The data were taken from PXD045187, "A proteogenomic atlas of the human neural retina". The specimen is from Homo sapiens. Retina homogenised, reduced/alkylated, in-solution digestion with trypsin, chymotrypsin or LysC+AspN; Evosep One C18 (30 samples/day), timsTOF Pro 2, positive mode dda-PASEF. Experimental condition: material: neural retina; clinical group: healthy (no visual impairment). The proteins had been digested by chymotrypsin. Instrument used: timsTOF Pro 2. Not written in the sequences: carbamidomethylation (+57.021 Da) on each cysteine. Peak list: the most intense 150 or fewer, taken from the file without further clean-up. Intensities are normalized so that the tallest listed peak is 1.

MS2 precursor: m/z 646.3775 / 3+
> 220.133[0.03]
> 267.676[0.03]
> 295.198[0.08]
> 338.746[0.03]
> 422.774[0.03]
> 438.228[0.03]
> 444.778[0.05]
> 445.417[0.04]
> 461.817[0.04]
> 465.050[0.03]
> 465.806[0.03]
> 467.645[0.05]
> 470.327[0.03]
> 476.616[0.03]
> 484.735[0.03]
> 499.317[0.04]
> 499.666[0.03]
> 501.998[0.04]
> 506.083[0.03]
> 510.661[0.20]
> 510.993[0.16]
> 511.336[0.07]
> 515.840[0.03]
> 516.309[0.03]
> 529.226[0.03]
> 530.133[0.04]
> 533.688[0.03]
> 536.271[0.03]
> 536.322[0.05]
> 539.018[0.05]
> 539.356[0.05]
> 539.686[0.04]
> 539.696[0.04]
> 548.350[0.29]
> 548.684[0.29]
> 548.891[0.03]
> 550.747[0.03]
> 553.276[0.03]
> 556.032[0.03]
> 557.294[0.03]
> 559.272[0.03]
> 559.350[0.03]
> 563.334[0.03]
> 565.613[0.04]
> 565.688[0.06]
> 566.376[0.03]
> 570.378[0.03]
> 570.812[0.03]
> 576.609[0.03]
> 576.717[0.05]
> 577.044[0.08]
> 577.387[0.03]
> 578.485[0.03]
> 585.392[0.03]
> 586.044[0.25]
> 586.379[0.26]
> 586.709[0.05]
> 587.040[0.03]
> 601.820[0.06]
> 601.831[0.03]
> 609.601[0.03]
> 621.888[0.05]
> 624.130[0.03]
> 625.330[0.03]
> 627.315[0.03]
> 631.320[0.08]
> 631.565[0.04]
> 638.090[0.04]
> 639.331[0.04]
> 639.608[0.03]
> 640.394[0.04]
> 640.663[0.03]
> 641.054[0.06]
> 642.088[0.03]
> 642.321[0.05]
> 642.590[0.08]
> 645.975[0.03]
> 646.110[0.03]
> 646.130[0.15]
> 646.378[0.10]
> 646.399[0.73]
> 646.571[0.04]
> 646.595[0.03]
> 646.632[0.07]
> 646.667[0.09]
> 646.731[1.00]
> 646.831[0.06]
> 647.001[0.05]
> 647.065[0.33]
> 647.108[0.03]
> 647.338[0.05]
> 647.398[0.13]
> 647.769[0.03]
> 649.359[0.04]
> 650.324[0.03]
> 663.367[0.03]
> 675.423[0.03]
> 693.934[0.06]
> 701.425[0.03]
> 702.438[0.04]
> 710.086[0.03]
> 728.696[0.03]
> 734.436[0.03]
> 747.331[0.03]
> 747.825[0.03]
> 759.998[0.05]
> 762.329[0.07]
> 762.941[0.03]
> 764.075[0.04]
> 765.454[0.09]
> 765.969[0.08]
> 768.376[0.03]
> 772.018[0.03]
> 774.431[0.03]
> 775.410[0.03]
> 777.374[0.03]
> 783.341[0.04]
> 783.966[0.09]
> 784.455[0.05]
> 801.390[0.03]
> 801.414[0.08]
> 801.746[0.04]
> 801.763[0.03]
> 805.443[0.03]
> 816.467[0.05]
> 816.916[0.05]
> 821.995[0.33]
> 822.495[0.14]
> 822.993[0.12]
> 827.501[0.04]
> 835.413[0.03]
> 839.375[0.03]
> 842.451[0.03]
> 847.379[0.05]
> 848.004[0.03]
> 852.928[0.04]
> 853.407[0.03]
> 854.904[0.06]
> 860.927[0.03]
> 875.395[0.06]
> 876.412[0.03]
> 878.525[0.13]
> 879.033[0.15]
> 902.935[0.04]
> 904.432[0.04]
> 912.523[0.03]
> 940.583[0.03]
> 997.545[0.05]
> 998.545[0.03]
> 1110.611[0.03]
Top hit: LEKVATGKLPINHQIIY
Match probability: 99%
Runners-up: none close
Mods: none; Formula: C90H149N23O24; Mass error: -2.0 ppm; Matched intensity: 16%; Bonds covered: 10 of 16; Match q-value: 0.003; Neutral mass: 1936.111 Da; Order not shown by the fragments: A5-K8, P10-H13
Annotated peaks:
  821.995 b15++
  879.033 b16++ isotope
  822.495 b15++ isotope
  878.525 b16++
  822.993 b15++ 2nd isotope
  646.378 prec+++
  765.454 b14++
  783.966 y14++
  784.455 y14++ isotope
  536.322 y4
  997.545 y8
  640.394 prec-H2O+++
  827.501 b8
  701.425 b13++
  912.523 y16++
  734.436 y13++
  998.545 y8 isotope
  848.004 y15++
  940.583 b9
  775.410 y14-NH3++
  1110.611 y9